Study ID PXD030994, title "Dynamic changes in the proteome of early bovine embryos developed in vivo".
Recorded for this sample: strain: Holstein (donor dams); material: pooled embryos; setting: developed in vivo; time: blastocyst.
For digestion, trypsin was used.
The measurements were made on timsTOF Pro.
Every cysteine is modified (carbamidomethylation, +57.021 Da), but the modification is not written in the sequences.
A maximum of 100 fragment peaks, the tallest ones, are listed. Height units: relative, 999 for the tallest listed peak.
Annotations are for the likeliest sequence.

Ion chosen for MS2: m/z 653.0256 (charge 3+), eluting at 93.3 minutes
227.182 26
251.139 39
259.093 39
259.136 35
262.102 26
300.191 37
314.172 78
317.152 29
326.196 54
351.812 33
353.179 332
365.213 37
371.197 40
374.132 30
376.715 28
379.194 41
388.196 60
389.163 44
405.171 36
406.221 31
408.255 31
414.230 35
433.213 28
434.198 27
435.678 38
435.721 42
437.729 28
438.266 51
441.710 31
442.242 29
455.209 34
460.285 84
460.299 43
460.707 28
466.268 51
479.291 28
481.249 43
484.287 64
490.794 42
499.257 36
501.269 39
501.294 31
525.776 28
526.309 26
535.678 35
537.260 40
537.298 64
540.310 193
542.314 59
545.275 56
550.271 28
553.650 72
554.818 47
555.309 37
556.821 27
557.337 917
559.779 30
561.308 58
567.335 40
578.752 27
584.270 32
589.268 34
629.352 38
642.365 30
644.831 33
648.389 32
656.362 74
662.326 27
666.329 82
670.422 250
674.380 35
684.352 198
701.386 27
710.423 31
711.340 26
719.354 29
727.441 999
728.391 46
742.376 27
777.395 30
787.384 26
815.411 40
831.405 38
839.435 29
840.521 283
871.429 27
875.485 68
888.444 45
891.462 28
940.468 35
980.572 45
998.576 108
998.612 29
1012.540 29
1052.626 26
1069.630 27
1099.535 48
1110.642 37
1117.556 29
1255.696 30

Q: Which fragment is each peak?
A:
m/z 460.285: y4
m/z 557.337: y5 +P
m/z 670.422: y6 +L
m/z 727.441: y7 +G
m/z 840.521: y8 +L
m/z 1069.630: y11 +AGT
m/z 371.197: b3 +EQL
m/z 555.309: b5 +LA
m/z 684.352: b6 +E
m/z 888.444: b8 +FG
m/z 1117.556: b11 +AGT
m/z 259.136: y2-17
m/z 540.310: y5-17
m/z 710.423: y7-17
m/z 980.572: y10-18
m/z 490.794: y10-18(2+)
m/z 526.309: y11-18(2+)
m/z 554.818: y12-18(2+)
m/z 1255.696: y13-18
m/z 728.391: y15-18(2+)
m/z 353.179: b3-18
m/z 466.268: b4-18
m/z 537.298: b5-18
m/z 871.429: b8-17
m/z 1099.535: b11-18
m/z 656.362: a6

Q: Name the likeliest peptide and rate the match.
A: EQLLAEFGAGTLGLPALTR
Probability correct: 99%

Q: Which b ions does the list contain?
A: b3, b5, b6, b8 and b11.

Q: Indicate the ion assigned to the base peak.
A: The m/z 727.441 peak is y7, meaning the last 7 residues (GLPALTR), charge 1+.